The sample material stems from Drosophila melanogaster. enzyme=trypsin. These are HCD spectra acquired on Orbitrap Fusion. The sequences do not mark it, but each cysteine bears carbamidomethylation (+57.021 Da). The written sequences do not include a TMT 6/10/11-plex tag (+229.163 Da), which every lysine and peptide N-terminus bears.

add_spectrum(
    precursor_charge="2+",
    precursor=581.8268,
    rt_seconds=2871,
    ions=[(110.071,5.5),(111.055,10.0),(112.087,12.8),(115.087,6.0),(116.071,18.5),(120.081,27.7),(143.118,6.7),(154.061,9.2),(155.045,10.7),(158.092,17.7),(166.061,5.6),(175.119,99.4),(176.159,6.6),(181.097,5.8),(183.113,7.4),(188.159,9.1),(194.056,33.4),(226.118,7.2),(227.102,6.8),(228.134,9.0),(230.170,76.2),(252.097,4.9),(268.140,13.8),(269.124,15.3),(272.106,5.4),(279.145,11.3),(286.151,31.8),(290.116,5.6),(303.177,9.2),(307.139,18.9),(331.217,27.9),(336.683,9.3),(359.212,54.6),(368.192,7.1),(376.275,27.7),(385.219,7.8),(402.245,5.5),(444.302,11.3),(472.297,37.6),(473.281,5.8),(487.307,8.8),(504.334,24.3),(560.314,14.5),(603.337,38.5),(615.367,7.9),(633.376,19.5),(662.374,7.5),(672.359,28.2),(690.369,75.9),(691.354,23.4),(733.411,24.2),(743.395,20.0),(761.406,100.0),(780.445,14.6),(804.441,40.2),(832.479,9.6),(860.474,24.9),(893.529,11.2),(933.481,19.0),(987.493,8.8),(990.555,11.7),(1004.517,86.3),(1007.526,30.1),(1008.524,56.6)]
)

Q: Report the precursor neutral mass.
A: Computed: 1161.639 Da. Method: (m/z − 1.00728) × 2.

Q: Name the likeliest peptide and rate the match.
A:
1. EIMSAVQR (prob. 0.99)

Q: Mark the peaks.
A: 761.41 = b(5) | 175.12 = y(1) | 230.17 = cleaved tag | 690.37 = b(4) | 359.21 = b(1) | 804.44 = y(7) | 603.34 = b(3) | 472.30 = b(2) | 286.15 = y(2)-NH3 | 672.36 = b(4)-H2O | 331.22 = a(1) | 860.47 = b(6) | 733.41 = a(5) | 691.35 = y(6) | 743.40 = b(5)-H2O | 158.09 = y(1)-NH3 | 560.31 = y(5) | 112.09 = R-NH3 immonium | 444.30 = a(2) | 832.48 = a(6) | 303.18 = y(2) | 228.13 = VQ internal | 385.22 = y(3)-NH3 | 662.37 = a(4) | 473.28 = y(4) | 290.12 = MSA internal | 402.25 = y(3) | 272.11 = MSA-H2O internal

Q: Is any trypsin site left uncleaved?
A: Zero missed sites.

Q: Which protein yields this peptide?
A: Anillin (scra, Q9V4P1), residues 626 to 633.

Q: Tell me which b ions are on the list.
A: b1, b2, b3, b4, b5 and b6.

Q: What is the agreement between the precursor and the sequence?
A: Taking 581.8262 as the calculated m/z, the error equals +1.0 ppm.